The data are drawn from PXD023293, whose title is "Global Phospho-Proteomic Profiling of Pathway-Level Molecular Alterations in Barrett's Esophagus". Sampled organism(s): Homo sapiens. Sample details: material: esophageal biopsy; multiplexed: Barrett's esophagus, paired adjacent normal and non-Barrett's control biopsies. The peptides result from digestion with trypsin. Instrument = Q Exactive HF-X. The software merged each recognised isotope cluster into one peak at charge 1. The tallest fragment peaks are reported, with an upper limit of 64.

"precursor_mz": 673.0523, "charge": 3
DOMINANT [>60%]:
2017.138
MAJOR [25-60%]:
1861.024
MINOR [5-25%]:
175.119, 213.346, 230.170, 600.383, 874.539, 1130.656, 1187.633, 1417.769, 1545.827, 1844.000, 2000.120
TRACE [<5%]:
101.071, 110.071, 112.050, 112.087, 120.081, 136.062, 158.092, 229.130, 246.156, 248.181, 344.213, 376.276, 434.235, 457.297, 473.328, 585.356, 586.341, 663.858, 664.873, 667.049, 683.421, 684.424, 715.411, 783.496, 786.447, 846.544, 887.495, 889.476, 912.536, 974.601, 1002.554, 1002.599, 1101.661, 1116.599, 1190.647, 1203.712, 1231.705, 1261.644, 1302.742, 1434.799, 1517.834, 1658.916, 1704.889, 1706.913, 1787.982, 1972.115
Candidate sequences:
1. [TMT6plex]-GK[TMT6plex]TEQQTADQLLAR: confident, 99%
Mods: a TMT 6/10/11-plex tag on the N-terminus and a TMT 6/10/11-plex tag on K2 | Chemical formula: C80[13C]8H151N23[15N]2O28 | Monoisotopic mass: 2016.1369 Da | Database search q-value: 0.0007 | Protein: Laminin subunit gamma-1 (LAMC1, P11047) | Protein's organism: Homo sapiens | Observed mass: 2016.135 Da | Residues whose order the peaks leave open: G1-E4
Interpreted peaks: p at 2017.14 | b(9) at 1417.77 | cleaved tag at 230.17 | y(1) at 175.12 | y(5) at 600.38 | b(10) at 1545.83 | b(6) at 1130.66 | b(4) at 874.54 | b(5) at 1002.60 | b(11) at 1658.92 | b(7) at 1231.71 | b(8) at 1302.74 | y(8) at 887.50 | a(10) at 1517.83 | y(1)-NH3 at 158.09 | a(4) at 846.54 | y(7) at 786.45 | a(5) at 974.60 | y(2)-NH3 at 229.13 | immonium R-NH3 at 112.09 | y(6) at 715.41 | p-H2O 3+ at 667.05 | y(2) at 246.16 | a(7) at 1203.71 | immonium Q at 101.07